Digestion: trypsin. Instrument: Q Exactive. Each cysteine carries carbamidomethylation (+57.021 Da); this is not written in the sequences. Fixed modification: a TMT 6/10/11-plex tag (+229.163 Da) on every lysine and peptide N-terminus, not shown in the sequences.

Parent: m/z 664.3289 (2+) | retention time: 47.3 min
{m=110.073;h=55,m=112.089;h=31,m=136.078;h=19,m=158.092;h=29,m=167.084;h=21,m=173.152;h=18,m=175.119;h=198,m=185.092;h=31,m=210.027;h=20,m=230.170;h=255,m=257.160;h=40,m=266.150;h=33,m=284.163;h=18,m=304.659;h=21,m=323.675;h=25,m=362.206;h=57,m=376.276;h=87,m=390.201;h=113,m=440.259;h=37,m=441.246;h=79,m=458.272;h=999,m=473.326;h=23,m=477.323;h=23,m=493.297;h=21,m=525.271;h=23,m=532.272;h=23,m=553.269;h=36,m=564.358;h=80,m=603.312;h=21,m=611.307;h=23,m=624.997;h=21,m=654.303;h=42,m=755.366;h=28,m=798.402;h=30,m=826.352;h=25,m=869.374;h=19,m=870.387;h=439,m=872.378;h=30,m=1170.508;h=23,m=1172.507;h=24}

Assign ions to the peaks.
{"175.119": "y1 +R", "458.272": "y4 +PSV", "390.201": "b1 +C", "553.269": "b2 +Y", "755.366": "b4 +TT", "870.387": "b5 +D", "158.092": "y1-NH3", "257.160": "y2-NH3", "440.259": "y4-H2O", "441.246": "y4-NH3", "362.206": "a1", "525.271": "a2", "185.092": "PS internal", "266.150": "PSV-H2O internal", "284.163": "PSV internal", "112.089": "imm(R-NH3)", "136.078": "imm(Y)", "230.170": "cleaved tag"}

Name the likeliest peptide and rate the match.
1. CYTTDPSVR, firm, 99%